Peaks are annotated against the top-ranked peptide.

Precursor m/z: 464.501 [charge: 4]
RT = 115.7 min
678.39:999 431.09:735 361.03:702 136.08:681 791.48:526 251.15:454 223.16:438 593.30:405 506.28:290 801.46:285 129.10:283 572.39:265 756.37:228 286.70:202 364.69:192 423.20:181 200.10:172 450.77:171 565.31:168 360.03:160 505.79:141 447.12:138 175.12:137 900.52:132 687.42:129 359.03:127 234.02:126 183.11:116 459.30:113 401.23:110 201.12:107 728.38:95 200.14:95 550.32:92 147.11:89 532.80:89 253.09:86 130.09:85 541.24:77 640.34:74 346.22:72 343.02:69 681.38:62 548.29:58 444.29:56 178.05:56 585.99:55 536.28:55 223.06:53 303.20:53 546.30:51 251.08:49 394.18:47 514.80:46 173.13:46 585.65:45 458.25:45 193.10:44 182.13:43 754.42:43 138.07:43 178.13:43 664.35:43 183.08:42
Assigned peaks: 129.10 = y1-H2O, 130.09 = y1-NH3, 136.08 = imm Y, 147.11 = y1, 286.70 = y5^2, 303.20 = y3, 401.23 = y7^2, 423.20 = b4, 450.77 = y8^2, 459.30 = y4, 505.79 = y9-H2O^2, 506.28 = y9-NH3^2, 514.80 = y9^2, 536.28 = b5, 550.32 = y10^2, 565.31 = a6, 572.39 = y5, 593.30 = b6, 687.42 = y6, 756.37 = b7, 801.46 = y7, 900.52 = y8
Sequence: AVHDLGYAQVNDIRVGK (prob. 0.99)
Modified residues: none
Chemical formula: C81H131N25O25
Monoisotopic mass: 1853.9748 Da
Explained intensity: 39%
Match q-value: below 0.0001
Protein match: Phosphoribosylformylglycinamidine synthase subunit PurS (purS_2, A0A380E1U5)
Taxon: Staphylococcus aureus
Order not fixed by the main ion series: A1-D4, V15-G16

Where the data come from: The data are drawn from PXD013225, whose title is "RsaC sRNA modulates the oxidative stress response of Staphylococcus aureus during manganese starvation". Biological source: Staphylococcus aureus. Recorded for this sample: material: cytoplasmic proteins; method: label-free nanoLC-MS/MS. Digested with trypsin.